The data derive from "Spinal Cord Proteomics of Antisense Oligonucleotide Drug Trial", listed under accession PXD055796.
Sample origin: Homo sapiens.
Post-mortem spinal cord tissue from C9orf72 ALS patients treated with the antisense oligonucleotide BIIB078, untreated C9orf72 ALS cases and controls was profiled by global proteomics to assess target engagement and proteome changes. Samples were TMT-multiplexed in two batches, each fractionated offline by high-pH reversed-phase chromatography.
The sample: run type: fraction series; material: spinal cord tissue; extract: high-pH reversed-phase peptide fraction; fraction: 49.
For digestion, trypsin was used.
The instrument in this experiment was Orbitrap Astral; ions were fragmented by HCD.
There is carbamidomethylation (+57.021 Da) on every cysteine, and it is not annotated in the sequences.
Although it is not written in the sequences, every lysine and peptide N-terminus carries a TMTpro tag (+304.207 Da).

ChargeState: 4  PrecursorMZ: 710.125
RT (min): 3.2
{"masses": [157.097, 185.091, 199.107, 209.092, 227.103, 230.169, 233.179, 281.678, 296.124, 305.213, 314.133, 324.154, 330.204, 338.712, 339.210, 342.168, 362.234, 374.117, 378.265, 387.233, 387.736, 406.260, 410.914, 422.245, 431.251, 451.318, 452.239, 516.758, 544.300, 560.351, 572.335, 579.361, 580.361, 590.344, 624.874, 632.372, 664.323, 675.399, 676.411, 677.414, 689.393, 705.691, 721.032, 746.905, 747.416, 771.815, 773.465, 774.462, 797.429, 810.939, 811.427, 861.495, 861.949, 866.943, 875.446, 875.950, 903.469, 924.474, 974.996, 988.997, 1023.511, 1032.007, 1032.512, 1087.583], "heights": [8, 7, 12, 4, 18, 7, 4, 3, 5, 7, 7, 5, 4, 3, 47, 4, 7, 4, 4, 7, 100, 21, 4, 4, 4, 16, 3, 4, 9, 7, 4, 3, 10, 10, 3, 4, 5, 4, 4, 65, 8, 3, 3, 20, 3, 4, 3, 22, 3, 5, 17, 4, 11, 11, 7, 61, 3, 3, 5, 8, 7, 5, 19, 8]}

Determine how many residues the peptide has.
17 residues.

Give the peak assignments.
y1 +K = 451.318; y2 +E = 580.361; y3 +P = 677.414; y3++ = 339.210; y4 +P = 774.462; y4++ = 387.736; y5 +S = 861.495; y5++ = 431.251; y7 +PE = 1087.583; y7++ = 544.300; b1 +T = 406.260; b3 +PS = 590.344; b5++ +PK = 560.351; b6++ +E = 624.874; b7++ +E = 689.393; b8++ +D = 746.905; b9++ +E = 811.427; b10++ +E = 875.950; b11++ +P = 924.474; b12++ +E = 988.997; b13++ +S = 1032.512; y2-H2O++ = 281.678; y3-H2O++ = 330.204; y5-H2O++ = 422.245; b3-H2O = 572.335; b10-H2O++ = 866.943; b13-H2O++ = 1023.511; a1 = 378.265; int(PS-CO) = 157.097; int(PS) = 185.091; int(EP-CO) = 199.107; int(EP-H2O) = 209.092; int(EP) = 227.103; int(PES-H2O) = 296.124; int(PES) = 314.133; int(PPE) = 324.154; int(EED) = 374.117; int(PKEED) = 903.469; tag ion = 305.213

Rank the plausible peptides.
TPSPKEEDEEPESPPEK (very strong)